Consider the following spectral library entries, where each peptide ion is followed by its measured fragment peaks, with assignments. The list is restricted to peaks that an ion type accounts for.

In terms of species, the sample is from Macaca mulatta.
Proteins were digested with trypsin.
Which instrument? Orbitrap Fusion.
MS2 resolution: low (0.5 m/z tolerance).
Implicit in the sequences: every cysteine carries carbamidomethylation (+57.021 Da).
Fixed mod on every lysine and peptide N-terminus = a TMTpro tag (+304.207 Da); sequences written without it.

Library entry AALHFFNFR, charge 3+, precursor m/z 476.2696
867.42	684 <y6>
730.41	9062 <y5>
697.37	316 <b4>
584.25	1512 <y4 isotope>
583.29	5219 <y4>
560.37	9999 <b3>
553.25	352 <b7++>
496.27	309 <b6++>
447.29	1225 <b2>
436.22	857 <y3>
434.24	3510 <y6++>
422.80	1867 <b5++>
349.25	5102 <b4++>
Certainty: secure